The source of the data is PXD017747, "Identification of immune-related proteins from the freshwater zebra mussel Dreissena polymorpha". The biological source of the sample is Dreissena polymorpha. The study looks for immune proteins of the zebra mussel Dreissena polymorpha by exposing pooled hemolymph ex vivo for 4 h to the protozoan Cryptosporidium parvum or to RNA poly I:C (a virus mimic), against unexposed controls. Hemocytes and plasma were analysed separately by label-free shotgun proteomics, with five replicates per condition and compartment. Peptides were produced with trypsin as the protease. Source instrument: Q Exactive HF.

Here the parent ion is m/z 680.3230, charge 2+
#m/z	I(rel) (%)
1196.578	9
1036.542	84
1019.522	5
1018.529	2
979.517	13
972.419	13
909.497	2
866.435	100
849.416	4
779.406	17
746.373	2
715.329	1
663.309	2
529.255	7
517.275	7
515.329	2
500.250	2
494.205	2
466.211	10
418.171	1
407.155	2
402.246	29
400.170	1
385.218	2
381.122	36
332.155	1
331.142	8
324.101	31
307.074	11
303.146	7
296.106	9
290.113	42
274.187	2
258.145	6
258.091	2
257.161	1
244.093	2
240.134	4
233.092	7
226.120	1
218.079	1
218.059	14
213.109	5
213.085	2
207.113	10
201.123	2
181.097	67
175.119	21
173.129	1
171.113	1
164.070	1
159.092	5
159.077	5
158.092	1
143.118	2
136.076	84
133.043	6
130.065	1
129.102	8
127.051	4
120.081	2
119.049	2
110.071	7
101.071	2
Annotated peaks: nothing assigned
What it could be: unknown
Neutral mass: 1358.631 Da